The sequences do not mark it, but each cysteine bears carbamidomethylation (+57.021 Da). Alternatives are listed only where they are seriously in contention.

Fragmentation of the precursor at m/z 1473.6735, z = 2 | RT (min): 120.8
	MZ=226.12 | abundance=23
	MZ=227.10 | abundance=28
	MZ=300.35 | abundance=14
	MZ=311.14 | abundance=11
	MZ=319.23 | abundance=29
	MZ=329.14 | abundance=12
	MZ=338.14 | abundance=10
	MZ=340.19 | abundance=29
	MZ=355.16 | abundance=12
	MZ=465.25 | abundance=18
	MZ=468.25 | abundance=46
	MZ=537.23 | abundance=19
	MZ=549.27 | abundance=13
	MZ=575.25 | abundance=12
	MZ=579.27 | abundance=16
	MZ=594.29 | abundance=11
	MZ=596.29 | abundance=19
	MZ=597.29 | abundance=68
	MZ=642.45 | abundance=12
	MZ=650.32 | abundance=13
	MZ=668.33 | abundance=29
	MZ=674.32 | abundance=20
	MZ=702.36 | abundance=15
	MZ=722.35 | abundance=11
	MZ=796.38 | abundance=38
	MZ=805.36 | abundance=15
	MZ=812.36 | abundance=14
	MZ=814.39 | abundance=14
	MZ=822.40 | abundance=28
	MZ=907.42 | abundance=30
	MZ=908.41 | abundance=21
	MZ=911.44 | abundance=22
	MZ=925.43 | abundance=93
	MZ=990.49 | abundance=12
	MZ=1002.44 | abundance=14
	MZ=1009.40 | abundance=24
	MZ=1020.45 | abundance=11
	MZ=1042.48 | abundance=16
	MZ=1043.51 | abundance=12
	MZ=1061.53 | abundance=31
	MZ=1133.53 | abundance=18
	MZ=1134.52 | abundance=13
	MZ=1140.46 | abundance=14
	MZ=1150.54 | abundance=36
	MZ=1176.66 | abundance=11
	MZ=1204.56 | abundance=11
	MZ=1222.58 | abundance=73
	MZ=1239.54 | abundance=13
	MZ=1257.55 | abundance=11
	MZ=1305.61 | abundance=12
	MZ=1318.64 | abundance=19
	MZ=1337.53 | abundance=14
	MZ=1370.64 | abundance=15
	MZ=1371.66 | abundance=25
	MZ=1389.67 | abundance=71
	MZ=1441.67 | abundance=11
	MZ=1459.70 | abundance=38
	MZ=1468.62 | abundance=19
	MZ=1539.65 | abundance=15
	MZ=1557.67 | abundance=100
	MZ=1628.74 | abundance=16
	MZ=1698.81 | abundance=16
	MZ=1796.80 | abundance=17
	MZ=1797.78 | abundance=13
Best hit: EAQPELQEPQPAAPGT[Phospho]PGGFSEVMGSALA (fairly confident, 90%)
Calculated monoisotopic mass: 2945.3154 Da; Error: +5.8 ppm; Share of listed intensity explained: 62%; Bond coverage: 9 of 28; Source protein: tRNA-dihydrouridine(16/17) synthase [NAD(P)(+)]-like (DUS1L, Q6P1R4); Protein positions: 445-473; Organism: Homo sapiens; Residues whose order the peaks leave open: E1-Q3, P4-L6, P9-Q10, P11-A12, P14-T16, P17-V23, M24-A29
Peak labels: 1557.67 y16 | 925.43 b8 | 1222.58 y13 | 1389.67 b13 | 597.29 internal-PELQE | 468.25 internal-QPEL | 1459.70 y16-H3PO4 | 796.38 b7 | 1150.54 b10 | 907.42 b8-H2O | 668.33 b6 | 340.19 internal-PEL | 227.10 internal-PE | 1371.66 b13-H2O | 226.12 internal-QP | 908.41 b8-NH3 | 537.23 b5-H2O | 1318.64 b12 | 1796.80 y19 | 1698.81 y19-H3PO4 | 1539.65 y16-H2O | 549.27 y6 | 650.32 b6-H2O | 355.16 internal-QPE | 329.14 b3 | 1305.61 y14-H3PO4 | 575.25 internal-PGGFSE | 1204.56 y13-H2O | 311.14 b3-H2O

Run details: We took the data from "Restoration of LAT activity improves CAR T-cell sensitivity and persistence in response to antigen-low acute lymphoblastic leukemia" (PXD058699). Sample origin: Homo sapiens. Conditions of this sample: strain: Jurkat (CD22BBz CAR clone) co-incubated with NALM6; material: cells; time: 15 min co-incubation; extract: phosphopeptides (TiO2 and Fe-NTA enrichment); fraction: high pH fraction 11. The protease used was trypsin. Instrument and fragmentation method: Q Exactive HF-X, HCD.